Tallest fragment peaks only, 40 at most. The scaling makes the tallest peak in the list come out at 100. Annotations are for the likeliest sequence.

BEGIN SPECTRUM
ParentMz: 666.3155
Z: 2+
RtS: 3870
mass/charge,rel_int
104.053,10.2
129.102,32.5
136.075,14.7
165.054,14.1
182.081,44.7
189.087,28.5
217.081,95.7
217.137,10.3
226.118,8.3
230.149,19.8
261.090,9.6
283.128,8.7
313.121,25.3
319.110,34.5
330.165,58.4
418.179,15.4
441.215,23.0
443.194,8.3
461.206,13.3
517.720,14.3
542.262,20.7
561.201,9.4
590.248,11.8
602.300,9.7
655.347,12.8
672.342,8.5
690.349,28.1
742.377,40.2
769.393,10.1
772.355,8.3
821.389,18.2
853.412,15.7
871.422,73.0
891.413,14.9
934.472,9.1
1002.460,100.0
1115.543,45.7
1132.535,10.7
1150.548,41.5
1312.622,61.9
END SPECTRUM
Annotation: y1 (182.081), y2 (313.121), y3 (441.215), y4 (542.262), y5 (655.347), y6 (742.377), y7 (871.422), y8 (1002.460), y9 (1115.543), b2 (217.081), b3 (330.165), b4 (461.206), b5 (590.248), b8 (891.413), b10 (1150.548), y7-H2O (853.412), b4-H2O (443.194), b7-H2O (772.355), b10-H2O (1132.535), a2 (189.087), TK internal (230.149), ME internal (261.090), imm. M (104.053), imm. Y (136.075)
Possible peptides:
* SEIMESLTKMY (prob. 99%)
Formula: C57H94N12O20S2; Error: +1.2 ppm; Share of listed intensity explained: 72%; Bond coverage: 9 of 10; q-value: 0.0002; Organism: Homo sapiens; Measured neutral mass: 1330.616 Da; Residues whose order the peaks leave open: S1-E2

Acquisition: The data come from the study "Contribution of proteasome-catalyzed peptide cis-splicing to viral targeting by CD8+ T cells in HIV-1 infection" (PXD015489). The sample derives from Homo sapiens. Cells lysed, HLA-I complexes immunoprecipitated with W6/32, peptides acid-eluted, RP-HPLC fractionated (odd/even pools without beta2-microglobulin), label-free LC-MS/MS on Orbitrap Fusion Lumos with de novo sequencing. Undigested sample; no protease applied. The mass spectrometer used for acquisition was Orbitrap Fusion Lumos.